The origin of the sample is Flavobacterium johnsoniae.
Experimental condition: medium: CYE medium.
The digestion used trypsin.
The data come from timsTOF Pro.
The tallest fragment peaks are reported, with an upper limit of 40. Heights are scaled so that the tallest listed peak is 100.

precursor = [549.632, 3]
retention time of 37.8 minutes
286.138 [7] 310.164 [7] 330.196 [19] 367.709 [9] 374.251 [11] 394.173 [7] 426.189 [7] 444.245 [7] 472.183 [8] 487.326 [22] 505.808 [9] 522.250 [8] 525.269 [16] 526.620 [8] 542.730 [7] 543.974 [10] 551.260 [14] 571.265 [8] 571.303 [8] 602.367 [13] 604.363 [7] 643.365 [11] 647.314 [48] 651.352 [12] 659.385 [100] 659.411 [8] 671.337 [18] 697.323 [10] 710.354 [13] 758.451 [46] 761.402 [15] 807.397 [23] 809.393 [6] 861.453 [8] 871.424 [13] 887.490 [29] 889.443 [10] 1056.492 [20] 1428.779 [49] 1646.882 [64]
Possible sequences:
1. AFKENGIEVGDIAKR (99%)
PTMs: none
Theoretical neutral mass: 1645.8788 Da
Matched intensity: 61%
Cleavages seen: 8 of 14
Protein: Glycine dehydrogenase (decarboxylating) (gcvP, A5FMT0)
Position in protein: 812-826
Taxon: Flavobacterium johnsoniae
Order taken from the database: A1-F2, K3-G6, A13-R15
Fragment matches: {"286.138": "int. EVG", "330.196": "y6(2+)", "374.251": "y3", "444.245": "y8(2+)", "487.326": "y4", "602.367": "y5", "647.314": "b6", "659.385": "y6", "758.451": "y7", "871.424": "b8-18", "887.490": "y8", "889.443": "b8", "1428.779": "y13", "1646.882": "p"}